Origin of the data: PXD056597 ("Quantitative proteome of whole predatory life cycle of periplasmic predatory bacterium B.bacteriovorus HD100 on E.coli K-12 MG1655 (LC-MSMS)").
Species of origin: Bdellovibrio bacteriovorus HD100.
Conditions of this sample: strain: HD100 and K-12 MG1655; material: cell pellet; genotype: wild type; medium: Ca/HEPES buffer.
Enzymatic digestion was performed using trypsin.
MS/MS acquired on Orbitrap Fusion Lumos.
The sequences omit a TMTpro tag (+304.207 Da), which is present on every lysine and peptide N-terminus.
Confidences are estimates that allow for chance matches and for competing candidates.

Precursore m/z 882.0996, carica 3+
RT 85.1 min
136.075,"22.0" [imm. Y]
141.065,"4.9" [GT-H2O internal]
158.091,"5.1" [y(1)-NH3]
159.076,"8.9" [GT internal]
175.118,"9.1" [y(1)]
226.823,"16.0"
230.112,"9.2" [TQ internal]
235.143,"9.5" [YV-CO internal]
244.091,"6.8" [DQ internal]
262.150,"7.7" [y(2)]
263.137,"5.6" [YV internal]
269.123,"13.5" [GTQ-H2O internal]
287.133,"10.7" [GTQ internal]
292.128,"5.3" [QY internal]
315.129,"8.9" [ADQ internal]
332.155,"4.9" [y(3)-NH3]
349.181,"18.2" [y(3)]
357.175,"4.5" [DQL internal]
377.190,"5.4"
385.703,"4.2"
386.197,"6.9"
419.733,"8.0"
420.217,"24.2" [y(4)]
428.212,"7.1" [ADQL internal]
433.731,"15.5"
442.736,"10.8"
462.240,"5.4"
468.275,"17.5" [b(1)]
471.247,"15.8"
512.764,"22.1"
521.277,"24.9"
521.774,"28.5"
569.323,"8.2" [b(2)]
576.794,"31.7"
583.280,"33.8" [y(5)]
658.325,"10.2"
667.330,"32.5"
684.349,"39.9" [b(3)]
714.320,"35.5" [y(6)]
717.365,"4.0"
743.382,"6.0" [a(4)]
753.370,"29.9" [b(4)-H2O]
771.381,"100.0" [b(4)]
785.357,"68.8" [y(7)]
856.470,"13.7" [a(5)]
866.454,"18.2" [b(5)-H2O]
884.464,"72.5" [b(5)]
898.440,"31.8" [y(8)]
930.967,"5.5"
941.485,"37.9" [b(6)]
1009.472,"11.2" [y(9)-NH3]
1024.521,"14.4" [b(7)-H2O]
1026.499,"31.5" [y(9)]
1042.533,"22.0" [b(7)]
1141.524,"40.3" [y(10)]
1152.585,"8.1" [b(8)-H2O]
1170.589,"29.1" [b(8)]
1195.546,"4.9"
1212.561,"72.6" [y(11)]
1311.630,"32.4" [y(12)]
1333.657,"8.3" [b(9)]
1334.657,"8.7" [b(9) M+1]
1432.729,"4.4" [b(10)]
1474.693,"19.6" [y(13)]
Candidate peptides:
* YTDSIGTQYVADQLAMYASSR - 99%
Modifications: only the fixed ones | Formula: C109[13C]7H179N27[15N]2O39S | Intensity explained: 80% | Bonds covered: 20 of 20 | From protein: enoyl-CoA hydratase (Bd1836, Q6MM12) | Protein positions: 674-694 | Measured neutral mass: 2643.277 Da